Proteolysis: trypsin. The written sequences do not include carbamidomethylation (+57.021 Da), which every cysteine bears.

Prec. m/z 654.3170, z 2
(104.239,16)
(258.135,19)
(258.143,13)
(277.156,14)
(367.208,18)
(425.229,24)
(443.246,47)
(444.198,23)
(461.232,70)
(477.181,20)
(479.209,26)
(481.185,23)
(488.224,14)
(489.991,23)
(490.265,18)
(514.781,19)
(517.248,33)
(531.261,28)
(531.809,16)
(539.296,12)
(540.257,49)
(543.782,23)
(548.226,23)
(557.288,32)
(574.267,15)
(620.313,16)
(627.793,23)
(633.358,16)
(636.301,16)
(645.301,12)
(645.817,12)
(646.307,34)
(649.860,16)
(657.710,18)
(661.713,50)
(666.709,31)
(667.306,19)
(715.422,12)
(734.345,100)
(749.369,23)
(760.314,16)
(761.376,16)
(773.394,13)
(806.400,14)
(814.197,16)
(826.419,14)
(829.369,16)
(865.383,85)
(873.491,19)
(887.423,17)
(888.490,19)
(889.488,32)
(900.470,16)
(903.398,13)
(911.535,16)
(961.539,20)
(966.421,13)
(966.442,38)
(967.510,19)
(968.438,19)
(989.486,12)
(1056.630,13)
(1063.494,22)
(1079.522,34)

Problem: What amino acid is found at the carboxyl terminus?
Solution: Lysine, written K.

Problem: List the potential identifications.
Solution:
#1 DLLTMCLGQEK	99%

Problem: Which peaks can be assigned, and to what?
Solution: 258.143 is y2-H2O; 443.246 is b4; 461.232 is y4; 531.261 is y9-H2O²⁺; 540.257 is y9²⁺; 557.288 is y5-NH3; 645.301 is parent-H2O²⁺; 734.345 is y6; 865.383 is y7; 966.442 is y8; 1079.522 is y9

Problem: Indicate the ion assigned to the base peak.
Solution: For m/z 734.345, the assignment is y6: the last 6 residues (CLGQEK), charge 1+.